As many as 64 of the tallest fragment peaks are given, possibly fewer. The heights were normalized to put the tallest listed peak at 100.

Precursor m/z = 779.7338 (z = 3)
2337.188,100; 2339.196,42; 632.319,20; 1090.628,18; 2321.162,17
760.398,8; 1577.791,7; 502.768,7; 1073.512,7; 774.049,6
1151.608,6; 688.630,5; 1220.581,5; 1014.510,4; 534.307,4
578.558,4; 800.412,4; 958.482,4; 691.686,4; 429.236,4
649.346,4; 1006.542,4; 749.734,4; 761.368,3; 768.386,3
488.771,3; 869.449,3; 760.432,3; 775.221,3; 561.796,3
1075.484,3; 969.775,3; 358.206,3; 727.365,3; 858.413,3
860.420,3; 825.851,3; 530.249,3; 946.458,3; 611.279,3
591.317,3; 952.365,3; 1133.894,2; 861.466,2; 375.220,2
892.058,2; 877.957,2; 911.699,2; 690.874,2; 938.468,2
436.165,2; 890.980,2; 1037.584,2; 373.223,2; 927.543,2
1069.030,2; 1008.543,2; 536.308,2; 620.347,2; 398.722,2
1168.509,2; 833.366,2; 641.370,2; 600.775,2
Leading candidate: RFNVDKPFIFNTFQC[+57.0215]YLK (prob. 90%)
PTMs: carbamidomethylation on C15; Formula: C111H161N27O27S; Theoretical neutral mass: 2336.1776 Da; Precursor mass error: +0.8 ppm; Intensity explained: 42%; Organism: Mus musculus; Measured neutral mass: 2336.180 Da; Residues the ladder does not order: R1-D5, N11-T12, F13-Q14, C15-K18
Assignments:
| m/z | ion |
|---|---|
| 2337.188 | prec |
| 632.319 | b(5) |
| 1577.791 | y(12) |
| 502.768 | b(8)++ |
| 1073.512 | y(8) |
| 774.049 | prec-NH3+++ |
| 1220.581 | y(9) |
| 429.236 | b(7)++ |
| 869.449 | b(14)-NH3++ |
| 858.413 | y(6) |
| 877.957 | b(14)++ |

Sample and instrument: Sample organism: Mus musculus. Protease used: trypsin. Instrument | timsTOF Pro. Charge deconvolution was applied to those fragments whose charge was readable.